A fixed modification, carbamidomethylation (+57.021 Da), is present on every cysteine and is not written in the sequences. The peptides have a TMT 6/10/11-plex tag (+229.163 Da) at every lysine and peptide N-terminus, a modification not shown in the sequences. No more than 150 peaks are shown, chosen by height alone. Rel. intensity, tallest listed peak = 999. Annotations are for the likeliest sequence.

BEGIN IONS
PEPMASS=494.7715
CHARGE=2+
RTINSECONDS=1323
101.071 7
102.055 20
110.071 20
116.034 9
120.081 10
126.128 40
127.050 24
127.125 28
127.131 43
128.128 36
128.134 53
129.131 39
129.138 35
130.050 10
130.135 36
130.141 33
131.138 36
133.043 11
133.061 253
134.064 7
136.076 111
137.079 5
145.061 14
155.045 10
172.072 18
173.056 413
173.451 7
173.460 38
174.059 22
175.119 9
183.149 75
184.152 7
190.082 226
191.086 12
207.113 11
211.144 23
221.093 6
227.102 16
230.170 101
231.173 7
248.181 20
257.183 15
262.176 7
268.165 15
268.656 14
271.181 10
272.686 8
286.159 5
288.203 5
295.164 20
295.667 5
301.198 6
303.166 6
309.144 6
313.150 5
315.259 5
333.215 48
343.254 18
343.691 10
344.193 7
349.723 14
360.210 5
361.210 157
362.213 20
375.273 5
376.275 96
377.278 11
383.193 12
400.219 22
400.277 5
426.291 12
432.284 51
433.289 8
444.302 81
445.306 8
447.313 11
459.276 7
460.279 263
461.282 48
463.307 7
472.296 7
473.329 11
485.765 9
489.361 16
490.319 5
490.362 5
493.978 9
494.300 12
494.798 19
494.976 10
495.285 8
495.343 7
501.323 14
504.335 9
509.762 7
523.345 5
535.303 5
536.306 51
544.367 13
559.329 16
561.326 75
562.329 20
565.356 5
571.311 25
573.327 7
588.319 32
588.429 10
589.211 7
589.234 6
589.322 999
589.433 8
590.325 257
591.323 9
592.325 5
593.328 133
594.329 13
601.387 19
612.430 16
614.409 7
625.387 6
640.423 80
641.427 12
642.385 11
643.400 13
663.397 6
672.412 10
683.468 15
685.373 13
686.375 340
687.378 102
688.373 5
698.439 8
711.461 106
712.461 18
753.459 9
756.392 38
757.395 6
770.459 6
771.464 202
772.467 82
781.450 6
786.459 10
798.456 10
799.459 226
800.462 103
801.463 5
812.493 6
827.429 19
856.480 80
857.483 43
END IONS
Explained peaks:
102.055	immonium E
116.034	y1-NH3
126.128	reporter
127.125	reporter
127.131	reporter
128.128	reporter
128.134	reporter
129.131	reporter
129.138	reporter
130.135	reporter
130.141	reporter
131.138	reporter
133.061	y1
134.064	y1 isotope
172.072	y2-H2O
173.056	y2-NH3
174.059	y2-NH3 isotope
183.149	PI-CO internal
184.152	PI-CO internal isotope
190.082	y2
191.086	y2 isotope
211.144	PI internal
227.102	EP internal
230.170	cleaved tag
231.173	cleaved tag isotope
268.165	PIG internal
303.166	y3
333.215	a1
361.210	b1
362.213	b1 isotope
383.193	y4-NH3
400.219	y4
432.284	a2
433.289	a2 isotope
460.279	b2
461.282	b2 isotope
485.765	p-H2O++
561.326	a3
562.329	a3 isotope
571.311	b3-H2O
589.322	b3
590.325	b3 isotope
591.323	b3 2nd isotope
592.325	b3 3rd isotope
686.375	b4
687.378	b4 isotope
771.464	a5
772.467	a5 isotope
781.450	b5-H2O
799.459	b5
800.462	b5 isotope
801.463	b5 2nd isotope
856.480	b6
857.483	b6 isotope
Interpretation: MVEPIGN (0.99)
Elemental formula: C40[13C]4H74N9[15N]O13S | Calculated monoisotopic mass: 987.5262 Da | Cleavages seen: 6 of 6 | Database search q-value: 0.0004 | Protein: Epididymal secretory protein E3-beta (EDDM3B, P56851) | Taxon: Homo sapiens | Residues whose order the peaks leave open: none

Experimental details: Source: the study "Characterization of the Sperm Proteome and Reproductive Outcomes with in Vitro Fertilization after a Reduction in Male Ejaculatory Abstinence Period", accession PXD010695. Sample origin: Homo sapiens. Proteolysis: trypsin. Fragmentation: HCD; instrument: Orbitrap Fusion.